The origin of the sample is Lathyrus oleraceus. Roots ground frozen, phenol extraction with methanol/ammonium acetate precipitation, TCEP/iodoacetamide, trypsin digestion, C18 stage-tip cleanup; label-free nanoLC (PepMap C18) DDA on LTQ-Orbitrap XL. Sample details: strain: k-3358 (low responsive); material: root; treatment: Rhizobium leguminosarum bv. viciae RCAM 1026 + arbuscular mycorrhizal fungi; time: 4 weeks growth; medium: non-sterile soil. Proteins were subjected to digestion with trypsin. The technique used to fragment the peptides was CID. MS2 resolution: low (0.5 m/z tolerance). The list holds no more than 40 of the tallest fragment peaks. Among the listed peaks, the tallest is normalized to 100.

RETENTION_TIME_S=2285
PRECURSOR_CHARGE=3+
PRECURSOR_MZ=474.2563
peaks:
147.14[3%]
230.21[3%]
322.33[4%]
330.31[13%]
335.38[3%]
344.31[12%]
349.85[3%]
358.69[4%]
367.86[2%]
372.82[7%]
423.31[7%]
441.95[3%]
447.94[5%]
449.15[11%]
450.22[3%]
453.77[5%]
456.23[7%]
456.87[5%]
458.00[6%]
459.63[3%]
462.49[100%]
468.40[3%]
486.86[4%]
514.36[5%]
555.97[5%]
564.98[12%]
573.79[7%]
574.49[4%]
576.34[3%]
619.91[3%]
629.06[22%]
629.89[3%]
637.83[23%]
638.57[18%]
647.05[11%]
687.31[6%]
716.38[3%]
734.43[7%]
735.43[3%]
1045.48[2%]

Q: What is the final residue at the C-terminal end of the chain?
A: K, lysine.

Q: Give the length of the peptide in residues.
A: Peptide length = 12 residues.

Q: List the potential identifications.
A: YRETHGTSITKK (99%)

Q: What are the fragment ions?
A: {"b_11²⁺": 637.83, "b_11-H2O²⁺ or y_11²⁺": 629.06, "y_6-H2O²⁺": 330.31, "b_10-H2O²⁺": 564.98, "b_5²⁺": 344.31, "b_3": 449.15, "y_7": 734.43, "b_10²⁺": 573.79, "b_7²⁺": 423.31, "b_6²⁺": 372.82, "b_5": 687.31, "y_9²⁺": 486.86, "y_5": 576.34, "b_3 iso1": 450.22, "y_7 iso1": 735.43, "y_1": 147.14, "precursor-H2O³⁺": 468.40, "b_9": 1045.48}

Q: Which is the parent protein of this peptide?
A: Annexin (KIW84_044884, A0A9D4XMD3, Pisum sativum), residues 206 to 217; it is shared, with other genes numbering 1.

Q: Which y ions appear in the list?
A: y1, y5, y7 and y9.

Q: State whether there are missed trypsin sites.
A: Yes, 2; the enzyme did not cut after R2 and K11.

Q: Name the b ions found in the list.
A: b3, b5, b6, b7, b9, b10 and b11.